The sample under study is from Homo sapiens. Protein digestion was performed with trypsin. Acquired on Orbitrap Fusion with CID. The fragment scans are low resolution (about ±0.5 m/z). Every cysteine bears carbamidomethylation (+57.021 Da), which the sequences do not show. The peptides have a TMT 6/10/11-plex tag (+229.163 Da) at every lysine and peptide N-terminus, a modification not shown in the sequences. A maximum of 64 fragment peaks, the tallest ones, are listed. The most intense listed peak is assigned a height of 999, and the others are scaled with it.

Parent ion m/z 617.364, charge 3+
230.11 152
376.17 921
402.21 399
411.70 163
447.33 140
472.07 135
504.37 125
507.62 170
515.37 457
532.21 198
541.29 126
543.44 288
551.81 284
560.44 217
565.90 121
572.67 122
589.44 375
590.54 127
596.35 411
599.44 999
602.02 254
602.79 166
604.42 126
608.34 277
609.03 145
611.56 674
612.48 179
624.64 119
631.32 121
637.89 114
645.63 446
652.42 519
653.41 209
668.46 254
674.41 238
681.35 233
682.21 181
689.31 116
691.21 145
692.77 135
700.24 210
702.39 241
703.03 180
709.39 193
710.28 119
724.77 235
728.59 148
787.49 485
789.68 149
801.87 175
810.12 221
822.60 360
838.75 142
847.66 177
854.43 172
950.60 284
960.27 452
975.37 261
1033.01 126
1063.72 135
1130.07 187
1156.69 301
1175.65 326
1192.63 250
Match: TSAQGILQGLHLGLGR (very strong)
Modifications: only the fixed ones
Formula: C78[13C]4H141N24[15N]O23
Theoretical neutral mass: 1849.0737 Da
Backbone bonds with an ion: 12 of 15
Source protein: Major facilitator superfamily domain-containing protein 6 (MFSD6, Q6ZSS7)
Species: Homo sapiens
Neutral mass: 1849.070 Da
Order taken from the database: S2-A3, Q4-G5, G13-L14
Fragment ions: y4 at 402.21, y8++ at 411.70, y15+++ at 507.62, y5 at 515.37, b9++ at 543.44, b4-H2O or b10++ at 599.44, prec-H2O+++ at 611.56, y6 at 652.42, y6 iso1 at 653.41, b11++ at 668.46, b5 at 674.41, y13++ at 681.35, b6 at 787.49, b14++ at 810.12, y8 at 822.60, b15++ at 838.75, y9 at 950.60, y10 at 1063.72